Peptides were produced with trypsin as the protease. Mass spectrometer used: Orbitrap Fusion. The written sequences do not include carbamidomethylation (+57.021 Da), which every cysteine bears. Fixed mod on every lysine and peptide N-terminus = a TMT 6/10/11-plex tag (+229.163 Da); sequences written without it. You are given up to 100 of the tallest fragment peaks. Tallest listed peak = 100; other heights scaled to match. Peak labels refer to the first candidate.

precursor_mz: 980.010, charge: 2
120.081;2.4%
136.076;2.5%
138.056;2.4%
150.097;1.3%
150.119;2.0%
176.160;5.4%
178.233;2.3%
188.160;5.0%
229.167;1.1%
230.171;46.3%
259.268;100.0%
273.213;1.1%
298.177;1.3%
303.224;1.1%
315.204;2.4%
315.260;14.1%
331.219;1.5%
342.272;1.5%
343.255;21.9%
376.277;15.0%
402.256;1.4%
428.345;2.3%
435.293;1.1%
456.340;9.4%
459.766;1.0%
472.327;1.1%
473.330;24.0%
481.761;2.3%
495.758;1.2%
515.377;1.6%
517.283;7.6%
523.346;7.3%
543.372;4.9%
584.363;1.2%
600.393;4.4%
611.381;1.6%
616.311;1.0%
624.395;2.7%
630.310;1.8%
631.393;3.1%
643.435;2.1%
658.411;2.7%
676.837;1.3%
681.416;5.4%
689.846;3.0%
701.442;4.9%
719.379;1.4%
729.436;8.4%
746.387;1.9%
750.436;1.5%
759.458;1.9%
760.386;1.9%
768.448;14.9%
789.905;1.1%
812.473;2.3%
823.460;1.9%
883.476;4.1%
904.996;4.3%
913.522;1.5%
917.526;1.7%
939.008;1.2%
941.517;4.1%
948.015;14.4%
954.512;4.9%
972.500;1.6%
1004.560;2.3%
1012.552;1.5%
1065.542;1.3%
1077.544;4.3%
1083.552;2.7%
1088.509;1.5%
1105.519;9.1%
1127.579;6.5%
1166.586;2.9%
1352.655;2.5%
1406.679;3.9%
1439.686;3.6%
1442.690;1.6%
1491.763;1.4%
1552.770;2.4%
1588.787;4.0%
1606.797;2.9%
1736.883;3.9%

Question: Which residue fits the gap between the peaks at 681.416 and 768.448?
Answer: Difference 87.032, in line with serine (S) (residue mass 87.032).

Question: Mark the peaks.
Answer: 376.277 [y1] | 523.346 [y2] | 624.395 [y3] | 681.416 [y4] | 768.448 [y5] | 883.476 [y6] | 954.512 [y7] | 1083.552 [y8] | 343.255 [b1] | 456.340 [b2] | 543.372 [b3] | 600.393 [b4] | 729.436 [b5] | 750.436 [y5-H2O] | 1065.542 [y8-H2O] | 1166.586 [y9-CH4SO] | 1352.655 [y11-CH4SO] | 1439.686 [y12-CH4SO] | 1552.770 [y13-CH4SO] | 812.473 [b6-CH4SO] | 941.517 [b7-CH4SO] | 1012.552 [b8-CH4SO] | 1127.579 [b9-CH4SO] | 315.260 [a1] | 428.345 [a2] | 515.377 [a3] | 701.442 [a5] | 948.015 [parent-CH4SO(2+)] | 120.081 [F immonium] | 230.171 [intact tag]

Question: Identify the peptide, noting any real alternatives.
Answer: IISGEM[Oxidation]EADSGTFK
Certainty: 0.99
Probable second peptide in the scan: TADTTRDDM[Oxidation]AFLSYTSGTTGQPK (3+, m/z 980.16): 402.256 [b2] | 473.330 [y2] | 517.283 [b3] | 658.411 [y4] | 719.379 [b5] | 759.458 [y5] | 917.526 [y7] | 1004.560 [y8]